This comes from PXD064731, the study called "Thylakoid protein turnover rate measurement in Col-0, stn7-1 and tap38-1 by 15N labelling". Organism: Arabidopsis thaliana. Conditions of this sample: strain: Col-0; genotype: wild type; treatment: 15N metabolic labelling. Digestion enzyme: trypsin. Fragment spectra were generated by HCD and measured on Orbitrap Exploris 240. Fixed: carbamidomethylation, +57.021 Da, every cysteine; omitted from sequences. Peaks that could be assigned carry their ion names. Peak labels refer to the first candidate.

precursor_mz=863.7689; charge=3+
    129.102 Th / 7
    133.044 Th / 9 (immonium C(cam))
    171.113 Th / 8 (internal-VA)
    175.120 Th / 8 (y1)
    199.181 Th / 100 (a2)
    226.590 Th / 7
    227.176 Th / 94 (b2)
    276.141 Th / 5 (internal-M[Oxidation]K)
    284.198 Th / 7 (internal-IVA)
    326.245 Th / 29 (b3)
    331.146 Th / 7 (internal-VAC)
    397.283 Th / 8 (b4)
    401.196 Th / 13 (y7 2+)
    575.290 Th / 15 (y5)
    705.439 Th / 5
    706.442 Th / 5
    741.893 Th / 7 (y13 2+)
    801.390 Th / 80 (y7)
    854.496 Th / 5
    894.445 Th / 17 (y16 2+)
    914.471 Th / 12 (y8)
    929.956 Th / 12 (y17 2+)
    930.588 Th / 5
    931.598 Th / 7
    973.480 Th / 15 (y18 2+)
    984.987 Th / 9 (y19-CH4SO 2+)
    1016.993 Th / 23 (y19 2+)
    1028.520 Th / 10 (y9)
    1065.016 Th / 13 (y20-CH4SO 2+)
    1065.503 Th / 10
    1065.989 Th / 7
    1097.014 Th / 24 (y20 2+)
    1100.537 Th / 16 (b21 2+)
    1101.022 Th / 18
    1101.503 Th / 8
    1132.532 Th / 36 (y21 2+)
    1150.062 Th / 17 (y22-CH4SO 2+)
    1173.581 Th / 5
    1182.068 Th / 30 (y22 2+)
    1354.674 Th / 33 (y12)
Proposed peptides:
* IIVACSSAGTM[Oxidation]KPTQNLPEGQQSR (99%)
Precursor mass error: +6.3 ppm | Explained intensity: 88% | Bonds covered: 15 of 23 | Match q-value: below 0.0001 | Protein match: Rhodanese-like domain-containing protein 14, chloroplastic (At4g27700, Q94A65) | Measured neutral mass: 2588.285 Da | Residues the ladder does not order: G9-M11, P13-Q15, P18-E19, G20-Q21, Q22-S23